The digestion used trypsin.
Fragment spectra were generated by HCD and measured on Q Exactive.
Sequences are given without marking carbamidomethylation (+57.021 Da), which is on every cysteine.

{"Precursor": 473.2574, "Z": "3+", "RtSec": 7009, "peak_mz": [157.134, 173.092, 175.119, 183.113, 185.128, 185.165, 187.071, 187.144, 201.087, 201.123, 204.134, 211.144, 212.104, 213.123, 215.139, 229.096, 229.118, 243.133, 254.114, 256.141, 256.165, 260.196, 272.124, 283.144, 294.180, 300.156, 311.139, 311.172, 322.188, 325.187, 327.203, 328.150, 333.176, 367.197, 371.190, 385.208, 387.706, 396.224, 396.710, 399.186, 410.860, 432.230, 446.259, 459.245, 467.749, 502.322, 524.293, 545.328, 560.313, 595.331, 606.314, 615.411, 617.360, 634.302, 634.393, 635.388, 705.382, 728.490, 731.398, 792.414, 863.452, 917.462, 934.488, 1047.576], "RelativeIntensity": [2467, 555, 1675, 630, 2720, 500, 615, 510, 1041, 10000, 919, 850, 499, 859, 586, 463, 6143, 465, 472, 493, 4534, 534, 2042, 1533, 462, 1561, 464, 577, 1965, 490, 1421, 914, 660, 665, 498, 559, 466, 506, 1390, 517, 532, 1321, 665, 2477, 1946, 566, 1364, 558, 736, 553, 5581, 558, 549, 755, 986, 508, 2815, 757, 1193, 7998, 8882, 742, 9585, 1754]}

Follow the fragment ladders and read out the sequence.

For precursor m/z 473.2574 and charge 3+: neutral mass 1416.750 Da.

y ions read from the C-terminal end; the starting point is water plus a proton (19.018):
y1 175.119: +156.101 = R
y2 322.188: +147.069 = F
y3 459.245: +137.057 = H
y4 606.314: +147.069 = F
y5 705.382: +99.068 = V
y6 792.414: +87.032 = S
y7 863.452: +71.038 = A
y8 934.488: +71.036 = A
y9 1047.576: +113.088 = L/I
Final y -> MH+: 370.18 = a stretch that the mass alone does not identify

b ions, from the N-terminus, starting at a proton (1.007):
b2 229.118: +228.111 = a gap that fits D + L/I, or E + V, or M + P (order open)
b3 300.156: +71.038 = A
b4 371.190: +71.034 = A

What the steps support is [gap 228.111]AALAASVFHFR; they leave the rest open. Read L as L or I.

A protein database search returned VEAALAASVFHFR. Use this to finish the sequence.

The gap of 228.111 is VE, calculated 228.111.
The peptide's calculated mass is 1416.751 Da.

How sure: 99%
Fragment ions:
201.123 → a2+
934.488 → y8+
863.452 → y7+
792.414 → y6+
229.118 → b2+
606.314 → y4+
256.165 → internal AAL
705.382 → y5+
185.128 → internal AL
459.245 → y3+
157.134 → internal AL-CO
272.124 → internal EAA
322.188 → y2+
467.749 → y8++
1047.576 → y9+
175.119 → y1+
300.156 → b3+
327.203 → internal AALA
396.710 → y6++
524.293 → y9++
432.230 → y7++
201.087 → internal EA
917.462 → y8-NH3+
385.208 → internal EAAL
173.092 → internal EA-CO
595.331 → y11++
371.190 → b4+
254.114 → internal EAA-H2O
387.706 → y6-H2O++